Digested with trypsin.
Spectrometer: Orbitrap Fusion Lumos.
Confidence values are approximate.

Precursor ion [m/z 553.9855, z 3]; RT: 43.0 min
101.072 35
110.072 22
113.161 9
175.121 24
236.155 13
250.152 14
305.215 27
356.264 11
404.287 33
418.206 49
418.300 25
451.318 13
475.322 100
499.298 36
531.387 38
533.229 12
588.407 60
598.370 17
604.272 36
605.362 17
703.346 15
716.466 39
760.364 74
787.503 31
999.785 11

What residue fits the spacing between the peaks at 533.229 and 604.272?
Observed difference: 71.043. Matching residue: alanine (A). Residue mass: 71.037.

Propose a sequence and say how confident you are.
(tmtpro)-VALQALGVADGGER (0.99)

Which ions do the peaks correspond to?
175.121 y1
418.206 y4
533.229 y5
604.272 y6
703.346 y7
760.364 y8
404.287 b1
475.322 b2
588.407 b3
716.466 b4
787.503 b5
101.072 imm(Q)
305.215 intact tag

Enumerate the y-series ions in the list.
y1, y4, y5, y6, y7 and y8.

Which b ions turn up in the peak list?
b1, b2, b3, b4 and b5.